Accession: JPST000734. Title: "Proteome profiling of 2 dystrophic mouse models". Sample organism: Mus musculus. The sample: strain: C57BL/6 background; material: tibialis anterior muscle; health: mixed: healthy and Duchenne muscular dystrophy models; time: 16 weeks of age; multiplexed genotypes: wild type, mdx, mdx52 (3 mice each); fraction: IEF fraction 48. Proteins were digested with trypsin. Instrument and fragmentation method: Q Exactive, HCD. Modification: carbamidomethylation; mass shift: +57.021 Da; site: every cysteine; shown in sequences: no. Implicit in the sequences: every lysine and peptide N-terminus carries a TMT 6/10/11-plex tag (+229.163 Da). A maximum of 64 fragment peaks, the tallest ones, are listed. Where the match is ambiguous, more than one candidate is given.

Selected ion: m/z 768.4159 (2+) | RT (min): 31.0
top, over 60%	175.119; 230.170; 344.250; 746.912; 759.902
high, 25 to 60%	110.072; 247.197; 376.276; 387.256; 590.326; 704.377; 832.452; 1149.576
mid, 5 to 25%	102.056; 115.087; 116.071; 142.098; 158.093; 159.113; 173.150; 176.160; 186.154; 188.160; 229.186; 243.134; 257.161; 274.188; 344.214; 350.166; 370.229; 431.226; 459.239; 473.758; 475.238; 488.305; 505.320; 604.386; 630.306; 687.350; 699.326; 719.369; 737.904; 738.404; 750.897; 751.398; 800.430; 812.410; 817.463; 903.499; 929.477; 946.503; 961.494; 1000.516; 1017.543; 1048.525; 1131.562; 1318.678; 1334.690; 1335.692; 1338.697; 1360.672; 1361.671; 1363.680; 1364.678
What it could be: {"R[Deamidated]TSELEAASSVR": 0.90}
Formula: C60[13C]4H111N18[15N]O24
Source protein: Titin (Ttn, A2ASS6)
Location: 34290-34301
Precursor neutral mass: 1534.817 Da
Order taken from the database: A8-S10
Peak assignments: [(175.12, "y1 +R"), (274.19, "y2 +V"), (590.33, "y6"), (719.37, "y7 +E"), (832.45, "y8 +L"), (961.49, "y9 +E"), (1048.53, "y10 +S"), (1149.58, "y11 +T"), (387.26, "b1 +R[Deamidated]"), (488.31, "b2 +T"), (704.38, "b4 +SE"), (817.46, "b5 +L"), (946.50, "b6 +E"), (473.76, "b6(2+)"), (1017.54, "b7 +A"), (158.09, "y1-NH3"), (257.16, "y2-NH3"), (431.23, "y4-NH3"), (1131.56, "y11-H2O"), (687.35, "b4-NH3"), (800.43, "b5-NH3"), (929.48, "b6-NH3"), (1000.52, "b7-NH3"), (759.90, "prec-NH3(2+)"), (243.13, "EL internal"), (102.06, "E immonium"), (230.17, "cleaved tag")]